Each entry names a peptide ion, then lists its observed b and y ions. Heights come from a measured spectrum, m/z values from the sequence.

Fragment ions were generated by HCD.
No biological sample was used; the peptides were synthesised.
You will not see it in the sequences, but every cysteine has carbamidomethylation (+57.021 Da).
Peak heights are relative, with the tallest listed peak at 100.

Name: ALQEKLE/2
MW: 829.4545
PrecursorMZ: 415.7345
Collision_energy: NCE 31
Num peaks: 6
148.0604 51 y1
185.1284 77 b2
261.1445 28 y2
389.2395 100 y3
518.2820 70 y4
646.3406 88 y5

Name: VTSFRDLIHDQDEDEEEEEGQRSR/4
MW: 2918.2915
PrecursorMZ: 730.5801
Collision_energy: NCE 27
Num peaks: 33
201.1234 12 b2
302.1697 21 y5++
366.6910 26 y6++
431.2123 19 y7++
495.7336 16 y8++
535.2931 34 b9++
560.2549 7 y9++
592.8066 38 b10++
624.7762 33 y10++
656.8359 25 b11++
663.2668 100 y16+++
682.2897 14 y11++
700.9615 8 y17+++
706.3519 37 b6
714.3493 23 b12++
738.6562 44 y18+++
746.8110 34 y12++
804.3244 40 y13++
819.4359 21 b7
829.0322 5 y20+++
836.3841 27 b14++
868.3537 52 y14++
878.0551 7 y21+++
900.9054 10 b15++
907.0657 41 y22+++
925.8672 92 y15++
932.5200 59 b8
940.7483 32 y23+++
965.4267 19 b16++
994.3967 37 y16++
1029.9480 22 b17++
1069.5789 5 b9
1158.9906 8 b19++

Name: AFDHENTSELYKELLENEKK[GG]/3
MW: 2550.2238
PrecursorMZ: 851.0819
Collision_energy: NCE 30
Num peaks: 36
219.1128 12 b2
261.1557 87 y1
334.1397 6 b3
389.2507 62 y2
471.1987 32 b4
516.2068 10 b9++
518.2933 23 y3
572.7489 8 b10++
600.2413 37 b5
622.8459 36 y9++
632.3362 50 y4
704.3776 18 y10++
714.2842 17 b6
761.3788 79 y5
782.8494 91 b13++
815.3318 21 b7
839.3914 56 b14++
868.9569 7 y13++
874.4629 100 y6
895.9334 12 b15++
902.3639 10 b8
919.4807 10 y14++
960.4547 9 b16++
976.5022 22 y15++
987.5469 62 y7
1031.4065 77 b9
1041.0234 18 y16++
1081.9974 9 b18++
1109.5530 12 y17++
1116.5895 74 y8
1144.4906 80 b10
1146.0449 6 b19++
1167.0664 11 y18++
1244.6844 22 y9
1307.5538 51 b11
1407.7478 7 y10

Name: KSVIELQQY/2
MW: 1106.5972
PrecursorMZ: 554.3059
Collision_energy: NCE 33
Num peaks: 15
182.0812 100 y1
216.1343 5 b2
310.1397 25 y2
315.2027 15 b3
335.7103 5 b6++
399.7396 5 b7++
428.2867 45 b4
438.1983 3 y3
463.7689 3 b8++
551.2824 2 y4
557.3293 87 b5
670.4134 74 b6
798.4720 54 b7
892.4775 3 y7
926.5306 21 b8